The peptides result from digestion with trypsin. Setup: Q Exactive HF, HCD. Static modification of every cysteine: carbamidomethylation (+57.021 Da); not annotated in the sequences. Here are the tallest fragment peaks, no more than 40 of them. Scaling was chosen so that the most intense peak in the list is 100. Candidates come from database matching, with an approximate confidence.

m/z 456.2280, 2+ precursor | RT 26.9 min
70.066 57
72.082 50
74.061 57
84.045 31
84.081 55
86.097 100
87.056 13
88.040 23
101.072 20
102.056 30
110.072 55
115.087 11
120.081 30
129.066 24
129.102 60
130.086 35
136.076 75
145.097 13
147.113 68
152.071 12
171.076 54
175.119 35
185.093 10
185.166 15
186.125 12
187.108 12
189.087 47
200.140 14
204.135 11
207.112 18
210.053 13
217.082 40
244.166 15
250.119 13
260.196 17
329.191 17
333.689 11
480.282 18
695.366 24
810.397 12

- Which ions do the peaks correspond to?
  147.113 (y1 +K); 260.196 (y2 +L); 480.282 (y4 +GY); 695.366 (y6 +SQ); 810.397 (y7 +D); 217.082 (b2 +TD); 129.102 (y1-18); 130.086 (y1-17); 74.061 (a1); 189.087 (a2); 84.045 (Imm-Q-17); 84.081 (Imm-K-17); 86.097 (Imm-L/I); 88.040 (Imm-D); 101.072 (Imm-Q); 136.076 (Imm-Y)

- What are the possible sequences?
  1) TDSQGYLK (prob. 99%)